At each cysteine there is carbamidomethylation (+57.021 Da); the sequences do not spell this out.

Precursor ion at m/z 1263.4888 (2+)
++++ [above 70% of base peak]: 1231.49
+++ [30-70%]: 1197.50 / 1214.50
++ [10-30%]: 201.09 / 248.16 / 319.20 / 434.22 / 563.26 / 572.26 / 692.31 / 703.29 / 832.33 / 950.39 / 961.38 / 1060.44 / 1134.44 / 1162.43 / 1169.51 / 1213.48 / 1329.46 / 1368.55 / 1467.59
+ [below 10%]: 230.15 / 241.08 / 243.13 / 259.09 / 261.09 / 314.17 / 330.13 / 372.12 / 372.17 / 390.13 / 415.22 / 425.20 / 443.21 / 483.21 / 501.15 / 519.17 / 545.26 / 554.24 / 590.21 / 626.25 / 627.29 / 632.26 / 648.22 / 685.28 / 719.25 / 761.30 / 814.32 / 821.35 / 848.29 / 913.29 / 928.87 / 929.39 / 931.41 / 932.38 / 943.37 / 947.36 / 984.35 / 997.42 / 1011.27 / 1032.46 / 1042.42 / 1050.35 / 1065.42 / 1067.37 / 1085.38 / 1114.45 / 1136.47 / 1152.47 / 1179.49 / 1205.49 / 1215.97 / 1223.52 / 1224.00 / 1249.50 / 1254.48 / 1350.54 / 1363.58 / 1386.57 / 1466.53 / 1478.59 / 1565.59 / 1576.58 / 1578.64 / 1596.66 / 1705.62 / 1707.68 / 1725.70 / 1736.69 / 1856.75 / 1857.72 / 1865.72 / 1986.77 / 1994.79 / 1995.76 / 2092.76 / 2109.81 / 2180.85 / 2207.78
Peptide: AELEEMEEVHPS(ph)DEEEEDATK (prob. 99%)
Modified residues: phosphorylation on S12
Elemental formula: C99H153N24O49PS
Calculated mass: 2524.9677 Da
Precursor error: -1.8 ppm
Bond coverage: 17 of 20
Observed mass: 2524.963 Da
Residues whose order the peaks leave open: A1-E2, P11-S12, T20-K21
Fragment annotation: 248.16 y2, 319.20 y3, 434.22 y4, 563.26 y5, 692.31 y6, 821.35 y7, 950.39 y8, 1065.42 y9, 1329.46 y11, 1466.53 y12, 1565.59 y13, 201.09 b2, 314.17 b3, 443.21 b4, 572.26 b5, 703.29 b6, 832.33 b7, 961.38 b8, 1060.44 b9, 1197.50 b10, 1576.58 b13, 1705.62 b14, 2207.78 b18, 230.15 y2-H2O, 545.26 y5-H2O, 932.38 y8-H2O, 1134.44 y10-H3PO4, 1231.49 y11-H3PO4, 1368.55 y12-H3PO4, 1596.66 y14-H3PO4, 1725.70 y15-H3PO4, 1856.75 y16-H3PO4, 928.87 y16-H3PO4^2, 1114.45 y19-H3PO4^2, 425.20 b4-H2O, 554.24 b5-H2O, 685.28 b6-H2O, 814.32 b7-H2O, 943.37 b8-H2O, 1042.42 b9-H2O, 1179.49 b10-H2O, 1363.58 b12-H3PO4, 1478.59 b13-H3PO4, 1736.69 b15-H3PO4, 1865.72 b16-H3PO4, 2180.85 b19-H3PO4, 415.22 a4, 1169.51 a10, 1214.50 p-H3PO4^2, 1254.48 p-H2O^2, 241.08 internal EE-H2O, 243.13 internal EL, 259.09 internal EE, 261.09 internal EM, 372.12 internal EEM-H2O, 372.17 internal ELE, 390.13 internal EEM, 519.17 internal EEME

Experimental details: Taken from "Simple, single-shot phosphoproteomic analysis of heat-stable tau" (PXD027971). Species listed for the study: Macaca mulatta and Rattus norvegicus. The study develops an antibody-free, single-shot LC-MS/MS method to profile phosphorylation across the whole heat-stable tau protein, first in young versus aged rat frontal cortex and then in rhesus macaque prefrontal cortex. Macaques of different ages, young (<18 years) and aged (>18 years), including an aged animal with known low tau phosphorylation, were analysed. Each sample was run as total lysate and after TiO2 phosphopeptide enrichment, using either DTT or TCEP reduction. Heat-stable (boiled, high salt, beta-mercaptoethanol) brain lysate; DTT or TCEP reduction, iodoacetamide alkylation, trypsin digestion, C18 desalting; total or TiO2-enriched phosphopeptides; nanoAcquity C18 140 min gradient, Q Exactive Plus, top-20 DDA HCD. The sample: material: dorsolateral prefrontal cortex; time: 25.3 years of age; age group: aged; extract: heat-stable fraction, TiO2 phosphopeptide enrichment. Proteins were digested with trypsin.